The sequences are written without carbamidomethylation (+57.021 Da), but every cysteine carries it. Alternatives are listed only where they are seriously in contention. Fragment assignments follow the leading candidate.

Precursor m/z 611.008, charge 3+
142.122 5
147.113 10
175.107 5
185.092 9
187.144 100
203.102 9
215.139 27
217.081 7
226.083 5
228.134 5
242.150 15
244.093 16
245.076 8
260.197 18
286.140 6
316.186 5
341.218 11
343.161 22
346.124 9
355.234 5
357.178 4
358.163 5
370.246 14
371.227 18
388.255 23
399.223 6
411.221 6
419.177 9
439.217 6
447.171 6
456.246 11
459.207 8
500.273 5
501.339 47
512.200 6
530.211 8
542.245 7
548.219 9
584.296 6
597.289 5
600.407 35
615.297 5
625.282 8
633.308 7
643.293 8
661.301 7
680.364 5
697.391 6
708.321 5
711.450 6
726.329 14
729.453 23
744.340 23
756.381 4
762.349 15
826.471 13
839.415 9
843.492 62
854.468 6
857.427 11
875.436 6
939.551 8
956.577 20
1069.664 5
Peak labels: 147.113 y1, 175.107 internal TT-CO, 185.092 internal TT-H2O, 187.144 a2, 203.102 internal TT, 215.139 b2, 217.081 internal TD, 226.083 internal NE-H2O, 228.134 internal LN, 242.150 internal IQ, 244.093 internal NE, 245.076 internal DE, 260.197 y2, 316.186 b3, 341.218 internal LLN, 343.161 internal NEV, 346.124 internal TDE, 355.234 internal IQL, 357.178 internal LNE, 358.163 internal DEL, 370.246 y3-H2O, 371.227 y3-NH3, 388.255 y3, 399.223 b4-H2O, 419.177 internal TTTD, 447.171 internal TTDE, 456.246 internal LNEV, 459.207 internal TDEL, 500.273 b5-H2O, 501.339 y4, 600.407 y5, 615.297 b6-H2O, 633.308 b6, 729.453 y6, 744.340 b7-H2O, 762.349 b7, 826.471 y7-NH3, 843.492 y7, 857.427 b8-H2O, 875.436 b8, 939.551 y8-NH3, 956.577 y8, 1069.664 y9
Sequences that fit: {"TITTTDELLNEVIQLK": "99%"}
Calculated monoisotopic mass: 1829.9986 Da
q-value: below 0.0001

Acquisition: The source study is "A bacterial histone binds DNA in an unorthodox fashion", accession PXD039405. Sample conditions: organism: Bdellovibrio bacteriovorus; material: cells; extract: whole cell extract; method: Q Exactive, HCD, 120 min gradient. Digestion was done with trypsin. Note that fragmentation was by HCD.